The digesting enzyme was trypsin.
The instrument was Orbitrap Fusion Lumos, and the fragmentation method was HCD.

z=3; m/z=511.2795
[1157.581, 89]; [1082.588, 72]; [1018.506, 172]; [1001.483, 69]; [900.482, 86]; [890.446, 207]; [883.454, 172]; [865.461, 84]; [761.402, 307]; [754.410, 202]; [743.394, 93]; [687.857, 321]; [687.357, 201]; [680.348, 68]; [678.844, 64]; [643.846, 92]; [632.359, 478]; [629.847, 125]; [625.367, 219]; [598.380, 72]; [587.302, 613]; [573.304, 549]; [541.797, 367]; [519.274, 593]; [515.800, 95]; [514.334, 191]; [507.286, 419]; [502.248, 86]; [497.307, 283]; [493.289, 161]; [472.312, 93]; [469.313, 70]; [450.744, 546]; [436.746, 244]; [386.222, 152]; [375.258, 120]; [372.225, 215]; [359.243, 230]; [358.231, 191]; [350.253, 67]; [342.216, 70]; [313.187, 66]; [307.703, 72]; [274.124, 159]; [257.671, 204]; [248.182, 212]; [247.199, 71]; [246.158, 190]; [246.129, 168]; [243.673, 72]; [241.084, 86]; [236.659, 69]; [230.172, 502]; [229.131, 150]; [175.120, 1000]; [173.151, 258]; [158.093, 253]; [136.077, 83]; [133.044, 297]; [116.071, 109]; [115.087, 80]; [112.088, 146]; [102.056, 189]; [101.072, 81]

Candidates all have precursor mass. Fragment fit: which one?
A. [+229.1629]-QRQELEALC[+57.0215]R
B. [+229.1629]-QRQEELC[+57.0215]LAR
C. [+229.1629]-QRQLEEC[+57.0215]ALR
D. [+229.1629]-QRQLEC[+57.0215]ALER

Answer: B
Matches among the b and y ions: 10 for A, 17 for B, 10 for C and 6 for D.

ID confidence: firm, 99%
Peak identities: 101.07 = Imm-Q, 102.06 = Imm-E, 112.09 = Imm-R-NH3, 133.04 = Imm-C(cam), 158.09 = y1-NH3, 175.12 = y1, 229.13 = y2-NH3, 230.17 = whole tag, 246.13 = internal LC[+57.0215]-CO, 246.16 = y2, 257.67 = b2(2+), 274.12 = internal LC[+57.0215], 313.19 = b3-NH3(2+), 342.22 = y3-NH3, 358.23 = b1, 359.24 = y3, 386.22 = b4(2+), 450.74 = b5(2+), 497.31 = b2-NH3, 502.25 = y4-NH3, 507.29 = b6(2+), 514.33 = b2, 519.27 = y4, 587.30 = b7(2+), 625.37 = b3-NH3, 632.36 = y5, 643.85 = b8(2+), 743.39 = y6-H2O, 754.41 = b4-NH3, 761.40 = y6, 883.45 = b5-NH3, 890.45 = y7, 900.48 = b5, 1001.48 = y8-NH3, 1018.51 = y8, 1157.58 = y9-NH3